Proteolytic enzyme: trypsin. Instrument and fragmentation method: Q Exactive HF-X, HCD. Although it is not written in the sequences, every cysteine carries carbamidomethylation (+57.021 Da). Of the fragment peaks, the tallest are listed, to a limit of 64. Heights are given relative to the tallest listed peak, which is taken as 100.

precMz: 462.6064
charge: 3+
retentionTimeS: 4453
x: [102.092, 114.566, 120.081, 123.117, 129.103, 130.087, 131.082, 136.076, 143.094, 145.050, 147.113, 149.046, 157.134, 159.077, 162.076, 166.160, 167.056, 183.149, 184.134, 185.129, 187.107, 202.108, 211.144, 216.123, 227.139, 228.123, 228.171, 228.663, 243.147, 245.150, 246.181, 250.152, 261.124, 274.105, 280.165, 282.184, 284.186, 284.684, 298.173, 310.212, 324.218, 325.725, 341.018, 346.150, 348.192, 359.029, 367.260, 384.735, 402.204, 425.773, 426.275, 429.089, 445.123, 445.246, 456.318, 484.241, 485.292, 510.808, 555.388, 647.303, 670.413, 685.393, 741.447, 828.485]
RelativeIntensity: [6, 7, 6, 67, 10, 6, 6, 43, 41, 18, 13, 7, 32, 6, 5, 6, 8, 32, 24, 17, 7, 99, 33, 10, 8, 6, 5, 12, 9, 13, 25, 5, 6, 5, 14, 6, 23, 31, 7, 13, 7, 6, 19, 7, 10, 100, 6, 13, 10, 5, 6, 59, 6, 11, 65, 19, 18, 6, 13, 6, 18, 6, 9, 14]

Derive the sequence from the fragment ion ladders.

The neutral mass of the precursor (m/z 462.6064, 3+) is 1384.797 Da.

Series: y; read from: C-terminus; start: water plus a proton (19.018):
y1 147.113: +128.095 = K
y2 246.181: +99.068 = V
y4 456.318: +210.137 = a gap, perhaps L/I + P
y5 555.388: +99.070 = V
y6 670.413: +115.025 = D
y7 741.447: +71.034 = A
y8 828.485: +87.038 = S
Gap between the last y ion and the whole peptide (MH+): 557.32 = an unread stretch

b series from the N-terminal end, starting value H+ (1.007):
b2 185.129: +184.122 = a gap, perhaps A + L/I
b3 348.192: +163.063 = Y
b4 445.246: +97.054 = P

b 445.246 plus y 828.485 differs from the neutral mass plus two protons by 113.08 = L/I

Together the steps give {184.122}YPLSADV{210.137}VK, with each open stretch written as its mass. Leu and Ile weigh the same, so both are written L.

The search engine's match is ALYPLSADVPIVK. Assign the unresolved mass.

184.122 Da is AL, whose residues add up to 184.121.
210.137 Da is PI, whose residues add up to 210.137.
The whole peptide comes to 1384.797 Da, against 1384.797 measured.

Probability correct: 99%
Matched peaks: 129.103 y1-H2O+, 130.087 y1-NH3+, 136.076 immonium Y, 147.113 y1+, 157.134 a2+, 185.129 b2+, 228.171 y2-H2O+, 228.663 y4++, 246.181 y2+, 274.105 int. SAD, 310.212 int. VPI, 348.192 b3+, 445.246 b4+, 456.318 y4+, 484.241 int. PLSAD, 510.808 y10-H2O++, 555.388 y5+, 670.413 y6+, 741.447 y7+, 828.485 y8+